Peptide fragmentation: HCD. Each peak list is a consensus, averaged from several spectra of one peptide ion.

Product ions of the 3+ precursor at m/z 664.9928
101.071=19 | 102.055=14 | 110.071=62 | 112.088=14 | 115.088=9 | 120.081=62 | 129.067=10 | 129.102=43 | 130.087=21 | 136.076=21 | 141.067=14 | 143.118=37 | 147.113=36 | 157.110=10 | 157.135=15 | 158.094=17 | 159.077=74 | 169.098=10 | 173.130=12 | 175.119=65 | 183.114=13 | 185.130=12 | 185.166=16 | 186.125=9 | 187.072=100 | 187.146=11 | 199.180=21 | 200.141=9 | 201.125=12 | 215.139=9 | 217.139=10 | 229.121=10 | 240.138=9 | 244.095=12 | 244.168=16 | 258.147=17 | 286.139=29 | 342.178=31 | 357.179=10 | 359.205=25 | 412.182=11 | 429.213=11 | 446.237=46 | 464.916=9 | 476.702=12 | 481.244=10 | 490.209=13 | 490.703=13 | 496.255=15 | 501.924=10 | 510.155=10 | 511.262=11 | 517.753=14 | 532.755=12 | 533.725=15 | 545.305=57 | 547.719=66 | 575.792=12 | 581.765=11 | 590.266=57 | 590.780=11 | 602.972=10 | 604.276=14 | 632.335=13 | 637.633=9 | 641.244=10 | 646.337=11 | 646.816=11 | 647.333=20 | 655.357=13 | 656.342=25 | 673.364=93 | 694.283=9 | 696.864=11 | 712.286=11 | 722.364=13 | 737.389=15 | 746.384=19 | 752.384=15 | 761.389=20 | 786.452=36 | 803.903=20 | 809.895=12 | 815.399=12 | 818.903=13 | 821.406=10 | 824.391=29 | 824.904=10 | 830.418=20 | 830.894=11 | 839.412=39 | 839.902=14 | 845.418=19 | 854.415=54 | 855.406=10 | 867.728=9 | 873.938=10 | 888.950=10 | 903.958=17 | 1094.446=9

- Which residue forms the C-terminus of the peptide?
  Arginine (R).

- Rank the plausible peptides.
  DAVADEVLENLLQVSPSR plus a potassium ion in place of a proton (+37.956 Da), site not determined
Estimated confidence: 99%

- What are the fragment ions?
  {"175.12": "y1", "359.21": "y3", "446.24": "y4", "545.31": "y5", "673.36": "y6", "786.45": "y7", "647.33": "y11 2+", "696.86": "y12 2+", "761.39": "y13 2+", "818.90": "y14 2+", "854.42": "y15 2+", "903.96": "y16 2+", "602.97": "y16 3+", "187.07": "b2", "286.14": "b3", "357.18": "b4", "1094.45": "b10", "157.11": "y1-H2O", "158.09": "y1-NH3", "342.18": "y3-NH3", "429.21": "y4-NH3", "655.36": "y6-H2O", "656.34": "y6-NH3", "752.38": "y13-H2O 2+", "809.90": "y14-H2O 2+", "845.42": "y15-H2O 2+", "159.08": "a2", "258.15": "a3", "201.13": "internal EV-CO", "229.12": "internal EV", "101.07": "immonium Q", "102.06": "immonium E", "112.09": "immonium R-NH3"}